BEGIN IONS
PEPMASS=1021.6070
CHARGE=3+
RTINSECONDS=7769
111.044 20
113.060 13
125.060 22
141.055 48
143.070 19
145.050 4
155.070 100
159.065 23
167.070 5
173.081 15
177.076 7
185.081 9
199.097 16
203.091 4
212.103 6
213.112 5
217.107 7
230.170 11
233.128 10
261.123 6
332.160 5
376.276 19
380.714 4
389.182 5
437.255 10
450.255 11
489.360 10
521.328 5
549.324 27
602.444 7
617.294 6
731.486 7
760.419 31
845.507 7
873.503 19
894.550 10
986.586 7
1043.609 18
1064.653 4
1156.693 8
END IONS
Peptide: [TMT6plex]-GYVPNLLGIIPYAGIDLAVYELLK[TMT6plex]
Assignment confidence: secure, 99%
Error: +3.9 ppm
Backbone bonds with an ion: 13 of 23
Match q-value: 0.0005
Protein match: Mitochondrial adenyl nucleotide antiporter SLC25A24 (SLC25A24, Q6NUK1)
Protein's organism: Homo sapiens
Peak annotations: 230.170 (tag ion), 332.160 (int(PYA)), 376.276 (y1), 389.182 (int(PYAG)), 450.255 (b2), 489.360 (y2), 521.328 (a3), 549.324 (b3), 602.444 (y3), 617.294 (int(PYAGID)), 731.486 (y4), 760.419 (b5), 845.507 (a6), 873.503 (b6), 894.550 (y5), 986.586 (b7), 1043.609 (b8), 1064.653 (y7), 1156.693 (b9)

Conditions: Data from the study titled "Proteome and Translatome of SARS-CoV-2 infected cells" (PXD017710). The sample was taken from Homo sapiens. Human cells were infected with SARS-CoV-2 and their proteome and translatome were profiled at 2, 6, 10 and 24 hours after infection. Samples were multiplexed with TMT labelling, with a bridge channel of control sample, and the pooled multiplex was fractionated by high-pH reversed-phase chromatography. The sample: run type: fraction series; material: cells; fraction: 8. Protein digestion was performed with trypsin. The measurements used Q Exactive HF as the mass spectrometer and HCD for fragmentation.